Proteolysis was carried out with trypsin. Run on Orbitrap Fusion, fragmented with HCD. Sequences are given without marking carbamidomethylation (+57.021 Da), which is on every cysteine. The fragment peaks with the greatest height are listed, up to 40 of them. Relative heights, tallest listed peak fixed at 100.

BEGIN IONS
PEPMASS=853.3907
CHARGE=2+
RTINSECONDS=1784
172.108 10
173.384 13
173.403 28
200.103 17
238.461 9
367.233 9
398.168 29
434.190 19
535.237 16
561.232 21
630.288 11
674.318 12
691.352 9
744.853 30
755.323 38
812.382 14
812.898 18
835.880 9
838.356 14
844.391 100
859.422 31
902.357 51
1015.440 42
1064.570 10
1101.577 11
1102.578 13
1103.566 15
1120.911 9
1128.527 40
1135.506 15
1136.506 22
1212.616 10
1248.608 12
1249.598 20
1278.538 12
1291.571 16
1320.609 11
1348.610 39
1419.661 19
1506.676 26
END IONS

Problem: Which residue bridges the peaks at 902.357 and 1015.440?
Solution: The difference is 113.083, which corresponds to leucine or isoleucine (L/I), residue mass 113.084.

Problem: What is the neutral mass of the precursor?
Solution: M = (m/z − 1.00728) × 2 = 1704.767 Da.

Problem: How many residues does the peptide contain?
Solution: The peptide has 16 residues.

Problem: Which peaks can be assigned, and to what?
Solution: {"172.108": "a2+", "200.103": "b2+", "398.168": "b5-NH3+", "434.190": "y4+", "535.237": "y5+", "561.232": "b6-NH3+", "674.318": "b7-NH3+", "755.323": "y7+", "838.356": "y8-CH4SO+", "844.391": "precursor-H2O++", "902.357": "y8+", "1015.440": "y9+", "1128.527": "y10+", "1348.610": "y12+", "1419.661": "y13+", "1506.676": "y14+"}

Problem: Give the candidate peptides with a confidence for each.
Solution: QASAGYLIM[Oxidation]GYTN[Deamidated]GDK (prob. 90%)